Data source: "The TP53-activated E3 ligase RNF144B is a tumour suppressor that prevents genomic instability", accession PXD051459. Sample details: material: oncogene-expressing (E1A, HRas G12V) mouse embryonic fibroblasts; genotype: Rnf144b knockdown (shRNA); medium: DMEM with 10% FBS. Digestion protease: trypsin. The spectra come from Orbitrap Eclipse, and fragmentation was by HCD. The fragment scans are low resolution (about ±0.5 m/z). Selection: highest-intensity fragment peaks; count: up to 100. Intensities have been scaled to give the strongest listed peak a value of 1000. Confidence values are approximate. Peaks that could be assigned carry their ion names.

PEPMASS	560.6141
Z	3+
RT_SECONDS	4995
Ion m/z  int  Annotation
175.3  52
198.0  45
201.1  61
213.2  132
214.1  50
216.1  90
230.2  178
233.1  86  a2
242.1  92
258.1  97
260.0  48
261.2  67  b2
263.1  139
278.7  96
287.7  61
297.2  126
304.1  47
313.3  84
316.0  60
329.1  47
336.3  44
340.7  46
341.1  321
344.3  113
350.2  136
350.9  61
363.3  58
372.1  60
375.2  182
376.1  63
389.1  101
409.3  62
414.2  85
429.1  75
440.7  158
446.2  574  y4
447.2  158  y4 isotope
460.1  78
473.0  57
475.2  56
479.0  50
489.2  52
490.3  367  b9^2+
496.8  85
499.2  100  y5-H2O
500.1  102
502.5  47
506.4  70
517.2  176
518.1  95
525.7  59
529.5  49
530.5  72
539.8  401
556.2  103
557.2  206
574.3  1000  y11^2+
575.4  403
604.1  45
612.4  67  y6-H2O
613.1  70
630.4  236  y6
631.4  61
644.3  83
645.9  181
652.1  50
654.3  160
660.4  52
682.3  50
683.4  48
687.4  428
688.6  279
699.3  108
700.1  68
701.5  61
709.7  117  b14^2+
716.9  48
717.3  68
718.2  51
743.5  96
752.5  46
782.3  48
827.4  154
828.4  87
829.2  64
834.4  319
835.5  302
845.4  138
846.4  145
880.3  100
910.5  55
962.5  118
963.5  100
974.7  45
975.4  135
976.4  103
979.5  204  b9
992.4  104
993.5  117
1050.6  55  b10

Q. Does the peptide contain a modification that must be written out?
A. Yes, it is modified: oxidation on M1.

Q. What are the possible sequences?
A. M(ox)ITGDSQETAIAIASR (good)

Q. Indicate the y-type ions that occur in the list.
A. y4, y6 and y11.

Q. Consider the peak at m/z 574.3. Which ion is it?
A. m/z 574.3 corresponds to y11^2+, i.e. the last 11 residues (SQETAIAIASR), charge 2+.